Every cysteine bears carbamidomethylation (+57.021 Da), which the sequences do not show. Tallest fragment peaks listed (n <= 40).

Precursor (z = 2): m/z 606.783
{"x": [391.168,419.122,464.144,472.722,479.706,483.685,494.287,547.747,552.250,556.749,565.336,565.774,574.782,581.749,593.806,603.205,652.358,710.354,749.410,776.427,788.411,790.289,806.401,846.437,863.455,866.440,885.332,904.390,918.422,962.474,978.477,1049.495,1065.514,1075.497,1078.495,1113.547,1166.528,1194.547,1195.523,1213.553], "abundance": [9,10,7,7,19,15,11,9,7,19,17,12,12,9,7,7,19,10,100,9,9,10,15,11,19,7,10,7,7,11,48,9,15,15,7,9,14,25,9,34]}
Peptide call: M[+15.9949]SDNPSAAIYK
Confidence in the match: 99%
Alternatives: -
Modifications: oxidation on M1
Formula: C51H81N13O19S
Calculated mass: 1211.5492 Da
Matched intensity: 42%
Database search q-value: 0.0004
Order not fixed by the main ion series: I9-K11
Peak annotations:
b4	464.144
y4	494.287
y5	565.336
y6	652.358
y7	749.410
b8	790.289
y8-NH3	846.437
y8	863.455
y9	978.477
y10	1065.514

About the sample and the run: Protease used: trypsin. Note that the instrument was timsTOF Pro.